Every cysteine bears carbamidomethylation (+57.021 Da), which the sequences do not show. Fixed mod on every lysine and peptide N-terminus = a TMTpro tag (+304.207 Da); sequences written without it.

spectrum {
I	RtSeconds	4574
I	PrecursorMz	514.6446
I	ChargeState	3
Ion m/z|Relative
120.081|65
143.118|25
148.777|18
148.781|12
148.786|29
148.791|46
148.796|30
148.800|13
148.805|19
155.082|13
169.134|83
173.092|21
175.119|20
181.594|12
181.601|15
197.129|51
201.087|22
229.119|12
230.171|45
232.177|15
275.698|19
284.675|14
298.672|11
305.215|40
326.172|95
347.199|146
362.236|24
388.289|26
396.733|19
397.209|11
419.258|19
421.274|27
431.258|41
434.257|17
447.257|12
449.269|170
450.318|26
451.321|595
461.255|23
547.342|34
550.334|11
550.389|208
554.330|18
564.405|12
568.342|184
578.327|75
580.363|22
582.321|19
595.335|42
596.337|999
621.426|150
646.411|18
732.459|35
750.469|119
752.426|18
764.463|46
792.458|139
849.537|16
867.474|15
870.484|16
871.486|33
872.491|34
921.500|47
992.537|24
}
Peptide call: GSFPVEAVK 0.99
Modified residues: only the fixed ones; Chemical formula: C59[13C]14H118N12[15N]4O19; Mass error: +0.6 ppm; Bond coverage: 8 of 8; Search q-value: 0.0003; Protein: Pyruvate kinase PKLR (Pklr, P53657); Protein's organism: Mus musculus
Labelled peaks: {"b3": 596.337, "y1": 451.321, "y2": 550.389, "a3": 568.342, "b2": 449.269, "y3": 621.426, "b5": 792.458, "y4": 750.469, "int(PVE)": 326.172, "int(PV-CO)": 169.134, "b3-H2O": 578.327, "imm F": 120.081, "int(PV)": 197.129, "b6": 921.500, "a5": 764.463, "b2-H2O": 431.258, "intact tag": 305.215, "y4-H2O": 732.459, "a2": 421.274, "b1": 362.236, "b7": 992.537, "int(EA)": 201.087, "int(EA-CO)": 173.092, "y2^2": 275.698, "y5": 849.537, "int(VE)": 229.119, "int(PVEA)": 397.209}

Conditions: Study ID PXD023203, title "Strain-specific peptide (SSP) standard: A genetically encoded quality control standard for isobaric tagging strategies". Species sampled: Mus musculus. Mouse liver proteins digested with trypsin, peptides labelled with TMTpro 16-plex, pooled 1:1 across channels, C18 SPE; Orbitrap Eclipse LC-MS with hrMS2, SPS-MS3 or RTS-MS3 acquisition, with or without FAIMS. Recorded for this sample: material: liver; mixed channels: liver from 8 mouse strains (129S1/SvImJ, A/J, C57BL/6J, CAST/EiJ, NOD/ShiLtJ, NZO/HlLtJ, PWK/PhJ, WSB/EiJ). Protease used: trypsin. Note that the data were acquired on Orbitrap Eclipse with HCD fragmentation.